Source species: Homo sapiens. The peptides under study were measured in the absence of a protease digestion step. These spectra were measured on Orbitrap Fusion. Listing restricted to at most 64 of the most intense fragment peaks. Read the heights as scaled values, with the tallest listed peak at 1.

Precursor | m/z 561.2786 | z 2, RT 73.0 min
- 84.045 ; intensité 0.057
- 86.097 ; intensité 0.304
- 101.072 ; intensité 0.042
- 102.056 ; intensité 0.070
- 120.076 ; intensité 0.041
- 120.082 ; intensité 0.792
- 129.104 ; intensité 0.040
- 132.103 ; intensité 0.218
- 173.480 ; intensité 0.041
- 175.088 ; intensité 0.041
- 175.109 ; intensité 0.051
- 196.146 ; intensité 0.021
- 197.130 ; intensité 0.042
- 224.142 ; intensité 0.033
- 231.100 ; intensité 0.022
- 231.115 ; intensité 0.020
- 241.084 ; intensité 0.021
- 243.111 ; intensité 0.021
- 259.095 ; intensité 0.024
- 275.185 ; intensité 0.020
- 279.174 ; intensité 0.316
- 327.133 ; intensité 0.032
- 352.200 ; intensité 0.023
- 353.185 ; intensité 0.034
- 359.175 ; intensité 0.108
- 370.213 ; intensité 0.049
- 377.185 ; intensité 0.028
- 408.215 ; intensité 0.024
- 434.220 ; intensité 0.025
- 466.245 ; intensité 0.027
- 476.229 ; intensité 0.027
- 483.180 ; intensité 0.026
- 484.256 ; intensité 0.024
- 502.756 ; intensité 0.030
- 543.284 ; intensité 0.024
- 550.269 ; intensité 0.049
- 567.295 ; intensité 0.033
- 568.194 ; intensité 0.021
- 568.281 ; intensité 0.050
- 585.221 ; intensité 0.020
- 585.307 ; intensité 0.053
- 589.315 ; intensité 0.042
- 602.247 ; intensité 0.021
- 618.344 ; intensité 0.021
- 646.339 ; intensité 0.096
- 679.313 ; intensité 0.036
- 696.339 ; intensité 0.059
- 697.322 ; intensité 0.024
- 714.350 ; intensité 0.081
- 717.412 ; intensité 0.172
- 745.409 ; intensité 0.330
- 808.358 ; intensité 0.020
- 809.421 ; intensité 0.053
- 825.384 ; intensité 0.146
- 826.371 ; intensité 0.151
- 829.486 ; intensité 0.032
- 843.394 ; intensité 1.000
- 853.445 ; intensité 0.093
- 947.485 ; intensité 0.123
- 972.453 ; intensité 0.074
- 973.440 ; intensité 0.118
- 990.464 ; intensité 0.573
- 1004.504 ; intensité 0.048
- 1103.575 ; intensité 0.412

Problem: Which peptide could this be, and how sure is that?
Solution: QLQNTEEFL [99%]

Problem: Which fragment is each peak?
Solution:
  84.045 imm. E-H2O
  86.097 imm. L/I
  101.072 a1
  102.056 imm. E
  120.082 imm. F
  132.103 y1
  224.142 b2-H2O
  231.100 int. TE
  241.084 int. EE-H2O
  243.111 int. QN
  259.095 int. EE
  279.174 y2
  352.200 b3-H2O
  353.185 b3-NH3
  370.213 b3
  408.215 y3
  466.245 b4-H2O
  484.256 b4
  567.295 b5-H2O
  568.281 b5-NH3
  585.307 b5
  696.339 b6-H2O
  697.322 b6-NH3
  714.350 b6
  825.384 b7-H2O
  826.371 b7-NH3
  843.394 b7
  972.453 b8-H2O
  973.440 b8-NH3
  990.464 b8

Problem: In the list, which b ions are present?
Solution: b3, b4, b5, b6, b7 and b8.

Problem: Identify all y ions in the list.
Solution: y1, y2 and y3.